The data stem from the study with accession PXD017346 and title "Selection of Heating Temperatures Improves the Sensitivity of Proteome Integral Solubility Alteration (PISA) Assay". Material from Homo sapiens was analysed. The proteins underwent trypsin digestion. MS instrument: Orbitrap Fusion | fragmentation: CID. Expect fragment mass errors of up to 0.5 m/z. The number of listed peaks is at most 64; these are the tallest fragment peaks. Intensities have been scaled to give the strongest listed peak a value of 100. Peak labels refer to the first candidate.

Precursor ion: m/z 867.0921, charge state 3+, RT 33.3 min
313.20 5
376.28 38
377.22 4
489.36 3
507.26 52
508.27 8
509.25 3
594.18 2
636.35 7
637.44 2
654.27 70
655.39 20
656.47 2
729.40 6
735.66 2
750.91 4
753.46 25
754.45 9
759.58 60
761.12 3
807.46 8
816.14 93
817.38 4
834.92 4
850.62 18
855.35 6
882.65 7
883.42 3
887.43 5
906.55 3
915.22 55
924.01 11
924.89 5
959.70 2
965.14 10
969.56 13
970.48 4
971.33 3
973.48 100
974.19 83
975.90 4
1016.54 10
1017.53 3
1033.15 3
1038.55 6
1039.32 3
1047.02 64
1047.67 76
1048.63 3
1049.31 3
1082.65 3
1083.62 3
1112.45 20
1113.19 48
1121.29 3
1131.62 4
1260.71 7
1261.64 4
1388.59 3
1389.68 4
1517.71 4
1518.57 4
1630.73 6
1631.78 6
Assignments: y1 376.28; y2 507.26; y3 654.27; y4 753.46; y5 882.65; y6 969.56; y7 1082.65; b4 729.40; b6 887.43; b7 1016.54; b8 1131.62; b9 1260.71; b10 1388.59; b11 1517.71; b11^2+ 759.58; b12 1630.73; b12^2+ 816.14; b14^2+ 924.01; b15^2+ 973.48; b16^2+ 1047.02; y2-18 489.36; y3-18 636.35; b13-18^2+ 850.62; b14-18^2+ 915.22; b17^2+ or y17-18^2+ 1112.45; y2 M+1 508.27; y3 M+1 655.39; y4 M+1 754.45; y6 M+1 970.48; b7 M+1 1017.53; y7 M+1 1083.62; b9 M+1 1261.64; b11 M+1 1518.57; b12 M+1 1631.78
Ranking:
1) [TMT6plex]-QQNESAEDEQELSEVFMK[TMT6plex] (high, 99%)
Modified residues: a TMT 6/10/11-plex tag on the N-terminus and a TMT 6/10/11-plex tag on K18
Theoretical neutral mass: 2598.2525 Da
Protein: DNA-directed RNA polymerase II subunit RPB4 (POLR2D, O15514)
Species: Homo sapiens